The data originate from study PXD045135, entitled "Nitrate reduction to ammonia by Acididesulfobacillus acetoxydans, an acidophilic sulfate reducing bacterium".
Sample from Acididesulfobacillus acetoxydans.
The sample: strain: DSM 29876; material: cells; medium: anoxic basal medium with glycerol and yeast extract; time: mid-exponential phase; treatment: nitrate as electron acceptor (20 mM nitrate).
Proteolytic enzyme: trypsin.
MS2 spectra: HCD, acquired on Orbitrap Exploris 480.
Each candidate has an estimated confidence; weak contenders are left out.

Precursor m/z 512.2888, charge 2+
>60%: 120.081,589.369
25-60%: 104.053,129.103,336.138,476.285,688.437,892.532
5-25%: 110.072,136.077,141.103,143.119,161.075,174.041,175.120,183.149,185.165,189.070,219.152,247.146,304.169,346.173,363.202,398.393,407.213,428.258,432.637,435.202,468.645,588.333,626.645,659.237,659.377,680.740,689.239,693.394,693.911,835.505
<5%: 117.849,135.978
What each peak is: y1 (175.120), y3 (363.202), y4 (476.285), y5 (589.369), y6 (688.437), y7 (835.505), y8 (892.532), b2 (189.070), b3 (336.138), b4 (435.202), y3-NH3 (346.173), a2 (161.075), a4 (407.213), int. FV-CO (219.152), int. FV (247.146), int. GFV (304.169), immonium M (104.053), immonium F (120.081)
Sequence: MGFVIITSR [99%]
PTMs: none
Molecular formula: C46H78N12O12S
Explained intensity: 75%
Protein: 4Fe-4S ferredoxin-type, iron-sulphur binding domain protein (DEACI_1012, A0A8S0W772)
Location: 5-13
Protein's organism: Acididesulfobacillus acetoxydans
Neutral mass: 1022.563 Da